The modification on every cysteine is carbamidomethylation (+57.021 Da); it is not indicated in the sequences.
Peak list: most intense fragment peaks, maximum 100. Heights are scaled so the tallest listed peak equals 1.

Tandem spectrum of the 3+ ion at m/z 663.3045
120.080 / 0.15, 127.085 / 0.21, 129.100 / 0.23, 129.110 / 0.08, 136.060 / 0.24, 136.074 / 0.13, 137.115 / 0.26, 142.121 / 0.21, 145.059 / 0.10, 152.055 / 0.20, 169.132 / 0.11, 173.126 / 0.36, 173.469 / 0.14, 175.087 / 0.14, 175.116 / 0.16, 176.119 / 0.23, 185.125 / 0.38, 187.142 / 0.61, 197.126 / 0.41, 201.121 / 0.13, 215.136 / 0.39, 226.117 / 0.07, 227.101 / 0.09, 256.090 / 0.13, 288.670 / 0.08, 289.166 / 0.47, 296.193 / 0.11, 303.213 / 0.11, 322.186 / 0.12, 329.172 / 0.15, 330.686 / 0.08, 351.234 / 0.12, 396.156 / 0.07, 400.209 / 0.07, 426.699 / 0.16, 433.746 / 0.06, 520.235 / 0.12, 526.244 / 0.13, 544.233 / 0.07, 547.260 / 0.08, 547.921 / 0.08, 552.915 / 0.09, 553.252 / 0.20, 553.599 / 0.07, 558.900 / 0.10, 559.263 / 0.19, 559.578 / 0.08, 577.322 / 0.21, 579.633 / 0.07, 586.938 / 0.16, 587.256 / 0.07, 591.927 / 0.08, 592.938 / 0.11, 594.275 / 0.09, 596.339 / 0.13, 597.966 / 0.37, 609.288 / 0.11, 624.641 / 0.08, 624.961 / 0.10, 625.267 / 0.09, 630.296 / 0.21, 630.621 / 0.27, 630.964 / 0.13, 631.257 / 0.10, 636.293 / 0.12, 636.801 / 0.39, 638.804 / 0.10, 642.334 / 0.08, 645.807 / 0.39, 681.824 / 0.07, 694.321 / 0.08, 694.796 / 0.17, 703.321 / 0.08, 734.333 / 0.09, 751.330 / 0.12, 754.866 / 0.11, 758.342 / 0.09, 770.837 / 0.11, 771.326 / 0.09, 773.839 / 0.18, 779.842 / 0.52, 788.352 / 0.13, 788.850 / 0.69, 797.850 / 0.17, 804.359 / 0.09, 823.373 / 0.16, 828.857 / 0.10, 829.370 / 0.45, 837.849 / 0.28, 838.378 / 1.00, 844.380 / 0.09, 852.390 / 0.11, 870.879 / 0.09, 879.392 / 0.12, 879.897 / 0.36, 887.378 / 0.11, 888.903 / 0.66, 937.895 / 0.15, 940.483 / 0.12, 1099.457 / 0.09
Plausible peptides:
- ITVGNDHFCVST(ph)PER(+10)R(+10) (fair)
- ITVGNDHFCVS(ph)TPER(+10)R(+10) (speculative)
Protein: Zinc finger protein 318 (ZNF318, Q5VUA4); Location: 150-165; Organism: Homo sapiens; Measured neutral mass: 1986.892 Da
Annotated peaks for the leading candidate:
m/z 838.378: y14-H3PO4++
m/z 788.850: y13-H3PO4++
m/z 888.903: y15-H3PO4++
m/z 187.142: a2
m/z 289.166: y4++
m/z 197.126: b2-H2O
m/z 645.807: y10-H3PO4++
m/z 215.136: b2
m/z 185.125: y1
m/z 173.126: TV-CO internal
m/z 837.849: y13++
m/z 176.119: y2++
m/z 577.322: y4
m/z 694.796: y10++
m/z 937.895: y15++
m/z 120.080: imm(F)
m/z 201.121: TV internal
m/z 351.234: y2
m/z 296.193: b3-H2O
m/z 887.378: y14++
m/z 558.900: y13+++
m/z 227.101: PE internal
m/z 758.342: y5
m/z 703.321: y11-H3PO4++
m/z 330.686: y5-H3PO4++
m/z 544.233: HFCV internal

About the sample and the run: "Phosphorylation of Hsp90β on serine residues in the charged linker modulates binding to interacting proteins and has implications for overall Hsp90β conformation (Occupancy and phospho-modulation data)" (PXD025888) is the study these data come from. The sample analysed here came from Homo sapiens. The measurements were made on Orbitrap Fusion.